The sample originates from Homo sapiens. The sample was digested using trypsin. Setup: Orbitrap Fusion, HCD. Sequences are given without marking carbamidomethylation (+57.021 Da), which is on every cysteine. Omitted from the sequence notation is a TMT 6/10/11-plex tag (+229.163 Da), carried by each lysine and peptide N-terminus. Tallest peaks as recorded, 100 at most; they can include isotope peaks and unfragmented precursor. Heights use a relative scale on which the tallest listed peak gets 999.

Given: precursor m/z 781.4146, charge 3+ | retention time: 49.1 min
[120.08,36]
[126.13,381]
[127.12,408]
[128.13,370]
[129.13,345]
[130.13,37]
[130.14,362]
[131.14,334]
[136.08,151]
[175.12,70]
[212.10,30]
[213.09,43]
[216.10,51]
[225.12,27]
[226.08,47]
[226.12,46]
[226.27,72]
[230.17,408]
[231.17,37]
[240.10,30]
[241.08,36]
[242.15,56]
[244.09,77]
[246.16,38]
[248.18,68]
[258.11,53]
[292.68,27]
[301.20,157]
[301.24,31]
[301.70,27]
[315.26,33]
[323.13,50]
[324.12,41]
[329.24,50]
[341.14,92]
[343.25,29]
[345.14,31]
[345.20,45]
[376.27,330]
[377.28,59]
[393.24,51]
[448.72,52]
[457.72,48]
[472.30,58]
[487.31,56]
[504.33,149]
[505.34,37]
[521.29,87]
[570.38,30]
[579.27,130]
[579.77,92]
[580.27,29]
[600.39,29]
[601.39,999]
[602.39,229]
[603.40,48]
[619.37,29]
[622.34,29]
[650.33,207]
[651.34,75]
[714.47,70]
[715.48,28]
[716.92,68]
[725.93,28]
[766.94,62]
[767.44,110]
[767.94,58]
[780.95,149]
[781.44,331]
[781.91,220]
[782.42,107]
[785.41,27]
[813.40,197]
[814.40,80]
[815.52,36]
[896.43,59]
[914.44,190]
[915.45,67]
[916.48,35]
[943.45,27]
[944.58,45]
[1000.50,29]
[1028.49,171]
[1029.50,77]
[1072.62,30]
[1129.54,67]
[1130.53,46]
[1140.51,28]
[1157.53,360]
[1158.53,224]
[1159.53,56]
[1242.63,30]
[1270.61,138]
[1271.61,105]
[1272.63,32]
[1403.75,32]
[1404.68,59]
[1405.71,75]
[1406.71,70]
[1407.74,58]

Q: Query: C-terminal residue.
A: K, lysine.

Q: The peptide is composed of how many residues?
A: 15 amino acid residues.

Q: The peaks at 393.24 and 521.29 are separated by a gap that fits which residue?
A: Peak-to-peak difference 128.05; matches glutamine (Q), residue mass 128.06.

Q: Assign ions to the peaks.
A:
126.13: tag reporter
127.12: tag reporter
128.13: tag reporter
129.13: tag reporter
130.13: tag reporter
130.14: tag reporter
131.14: tag reporter
136.08: imm. Y
216.10: internal TN
226.08: internal NE-H2O
226.12: internal PQ
230.17: whole tag
231.17: whole tag M+1
240.10: internal QE-H2O
242.15: internal LQ
244.09: internal NE
258.11: internal QE
292.68: y3-NH3 2+
301.20: y3 2+
301.70: y3 2+ M+1
345.14: internal TNE
376.27: y1
377.28: y1 M+1
393.24: b1
487.31: y2-NH3
504.33: y2
505.34: y2 M+1
521.29: b2
601.39: y3
602.39: y3 M+1
603.40: y3 M+2
622.34: a3
650.33: b3
651.34: b3 M+1
714.47: y4
715.48: y4 M+1
813.40: b4
814.40: b4 M+1
815.52: y5
896.43: b5-H2O
914.44: b5
915.45: b5 M+1
1028.49: b6
1029.50: b6 M+1
1072.62: y7
1129.54: a7
1130.53: a7 M+1
1140.51: b7-NH3
1157.53: b7
1158.53: b7 M+1
1159.53: b7 M+2
1270.61: b8
1271.61: b8 M+1

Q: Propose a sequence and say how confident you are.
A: YQEYTNELQETLPQK
Match confidence: 99%

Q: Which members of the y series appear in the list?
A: y1, y2, y3, y4, y5 and y7.

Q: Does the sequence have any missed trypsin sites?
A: Zero.

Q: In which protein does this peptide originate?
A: Serine/threonine-protein kinase TBK1 (TBK1, Q9UHD2), residues 647 to 661.

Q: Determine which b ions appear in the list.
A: b1, b2, b3, b4, b5, b6, b7 and b8.